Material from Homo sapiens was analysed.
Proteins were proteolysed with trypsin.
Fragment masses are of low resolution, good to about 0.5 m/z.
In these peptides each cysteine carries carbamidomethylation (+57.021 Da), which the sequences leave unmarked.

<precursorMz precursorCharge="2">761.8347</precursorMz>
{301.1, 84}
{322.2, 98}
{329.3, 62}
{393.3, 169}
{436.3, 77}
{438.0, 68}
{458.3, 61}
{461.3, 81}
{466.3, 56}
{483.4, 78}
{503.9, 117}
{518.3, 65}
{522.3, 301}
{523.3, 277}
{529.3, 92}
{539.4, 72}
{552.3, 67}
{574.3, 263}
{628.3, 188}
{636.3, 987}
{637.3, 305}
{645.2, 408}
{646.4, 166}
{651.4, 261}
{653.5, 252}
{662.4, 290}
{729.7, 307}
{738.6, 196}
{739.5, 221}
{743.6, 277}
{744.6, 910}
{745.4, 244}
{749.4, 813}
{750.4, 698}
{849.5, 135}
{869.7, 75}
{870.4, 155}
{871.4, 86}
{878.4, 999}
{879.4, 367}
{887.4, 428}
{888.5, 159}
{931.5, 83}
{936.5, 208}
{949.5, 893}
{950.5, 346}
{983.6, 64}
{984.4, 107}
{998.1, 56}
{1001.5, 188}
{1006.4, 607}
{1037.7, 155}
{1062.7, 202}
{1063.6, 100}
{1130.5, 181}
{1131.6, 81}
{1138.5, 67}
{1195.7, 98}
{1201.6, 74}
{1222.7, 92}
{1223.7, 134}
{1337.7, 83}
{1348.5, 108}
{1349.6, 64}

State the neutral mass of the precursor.
M = (m/z − 1.00728) × 2 = 1521.655 Da.

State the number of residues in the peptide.
It has 13 residues.

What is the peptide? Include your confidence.
NADCLAELNEAM[+15.9949]R [0.99]

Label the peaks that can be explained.
y2 = 322.2 | y3 = 393.3 | y4 = 522.3 | y5 = 636.3 | y6 = 749.4 | y7 = 878.4 | y8 = 949.5 | y9 = 1062.7 | y10 = 1222.7 | y11 = 1337.7 | b3 = 301.1 | b4 = 461.3 | b5 = 574.3 | b6 = 645.2 | b8 = 887.4 | b9 = 1001.5 | b10 = 1130.5 | b11 = 1201.6 | b12 = 1348.5 | y8-H2O = 931.5 | y8-H2O++ = 466.3 | b6-NH3 = 628.3 | b8-NH3 = 870.4 | b9-H2O = 983.6 | b9-NH3 = 984.4 | y5 isotope = 637.3 | b6 isotope = 646.4 | b8-NH3 isotope = 871.4 | y7 isotope = 879.4 | b8 isotope = 888.5 | y8 isotope = 950.5 | y9 isotope = 1063.6 | b10 isotope = 1131.6 | b12 isotope = 1349.6

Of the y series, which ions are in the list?
y2, y3, y4, y5, y6, y7, y8, y9, y10 and y11.

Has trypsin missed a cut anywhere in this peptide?
No, none.

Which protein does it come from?
Interferon regulatory factor 2-binding protein 1 (IRF2BP1, Q8IU81), residues 204 to 216.

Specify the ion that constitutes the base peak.
The signal at m/z 878.4 is annotated y7: the last 7 residues (ELNEAMR), charge 1+.